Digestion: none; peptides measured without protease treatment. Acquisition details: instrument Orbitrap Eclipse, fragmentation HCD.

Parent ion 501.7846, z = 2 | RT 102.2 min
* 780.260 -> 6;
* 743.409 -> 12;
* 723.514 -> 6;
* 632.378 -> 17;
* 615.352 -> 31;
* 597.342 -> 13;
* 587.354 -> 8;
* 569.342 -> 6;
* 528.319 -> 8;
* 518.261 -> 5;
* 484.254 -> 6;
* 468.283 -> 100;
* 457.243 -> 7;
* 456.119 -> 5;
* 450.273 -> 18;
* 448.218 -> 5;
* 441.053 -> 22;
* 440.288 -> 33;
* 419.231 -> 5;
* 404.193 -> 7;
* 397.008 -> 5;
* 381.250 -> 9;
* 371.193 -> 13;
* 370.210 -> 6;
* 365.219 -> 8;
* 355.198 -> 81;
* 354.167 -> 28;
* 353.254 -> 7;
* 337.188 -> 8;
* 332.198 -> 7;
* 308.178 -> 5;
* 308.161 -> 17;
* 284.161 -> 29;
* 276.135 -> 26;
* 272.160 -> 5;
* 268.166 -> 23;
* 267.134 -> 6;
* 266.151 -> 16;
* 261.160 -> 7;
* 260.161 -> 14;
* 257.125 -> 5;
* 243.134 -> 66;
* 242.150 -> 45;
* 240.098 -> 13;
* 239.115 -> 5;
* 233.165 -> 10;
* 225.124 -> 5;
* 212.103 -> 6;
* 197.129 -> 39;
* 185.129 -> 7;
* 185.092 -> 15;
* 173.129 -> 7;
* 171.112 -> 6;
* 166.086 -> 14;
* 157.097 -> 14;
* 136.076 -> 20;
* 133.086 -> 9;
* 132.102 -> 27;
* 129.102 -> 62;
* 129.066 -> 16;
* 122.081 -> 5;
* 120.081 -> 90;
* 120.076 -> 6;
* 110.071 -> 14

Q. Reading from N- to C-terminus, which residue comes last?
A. That is leucine or isoleucine (L/I).

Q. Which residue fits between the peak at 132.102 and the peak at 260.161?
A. The match is glutamine (Q): gap 128.059, residue mass 128.059.

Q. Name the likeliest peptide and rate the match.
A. SPVALFQQL - 0.99

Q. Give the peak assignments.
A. 468.283 b5, 120.081 imm. F, 355.198 b4, 243.134 y2-NH3, 242.150 y2-H2O, 197.129 internal-PV, 440.288 a5, 615.352 b6, 284.161 b3, 132.102 y1, 276.135 internal-FQ, 268.166 internal-PVA, 450.273 b5-H2O, 266.151 b3-H2O, 185.092 b2, 157.097 a2, 260.161 y2, 371.193 y3-NH3, 597.342 b6-H2O, 743.409 b7, 233.165 internal-LF-CO, 381.250 internal-PVAL, 587.354 a6, 337.188 b4-H2O, 528.319 internal-PVALF, 261.160 internal-LF, 404.193 internal-FQQ, 185.129 internal-AL, 332.198 internal-ALF, 370.210 y3-H2O, 171.112 internal-VA, 257.125 internal-QQ, 518.261 y4-NH3

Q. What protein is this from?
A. GDH/6PGL endoplasmic bifunctional protein (H6PD, O95479), residues 594 to 602.